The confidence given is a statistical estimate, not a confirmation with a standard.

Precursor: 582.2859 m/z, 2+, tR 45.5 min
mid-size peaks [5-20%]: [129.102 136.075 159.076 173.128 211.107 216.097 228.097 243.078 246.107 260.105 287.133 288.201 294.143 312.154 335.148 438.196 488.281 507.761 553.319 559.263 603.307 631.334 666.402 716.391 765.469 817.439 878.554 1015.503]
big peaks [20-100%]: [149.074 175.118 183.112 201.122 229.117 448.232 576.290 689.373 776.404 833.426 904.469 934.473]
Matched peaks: 175.12 y1, 288.20 y2, 488.28 y4, 603.31 y5, 716.39 y6, 817.44 y7, 904.47 y8, 260.11 b2, 1015.50 y9-17, 507.76 y9-18^2, 243.08 b2-17
Leading candidate: MQSTLDAEIR
Confidence: 99%
Modified residues: none; Molecular formula: C47H82N14O18S; Calculated monoisotopic mass: 1162.5652 Da; Share of listed intensity explained: 24%; Bond coverage: 7 of 9; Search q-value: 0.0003; Specificity: one end was not made by the enzyme; Order not shown by the fragments: M1-Q2, A7-E8

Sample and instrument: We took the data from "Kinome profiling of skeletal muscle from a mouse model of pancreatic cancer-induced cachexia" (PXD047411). The sample under study is from Mus musculus. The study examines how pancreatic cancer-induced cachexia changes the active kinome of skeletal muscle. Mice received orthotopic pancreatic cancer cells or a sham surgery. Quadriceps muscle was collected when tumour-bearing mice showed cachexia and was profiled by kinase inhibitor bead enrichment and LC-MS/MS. Enzyme: trypsin. Peptides were fragmented with HCD and the spectra were recorded on Q Exactive HF.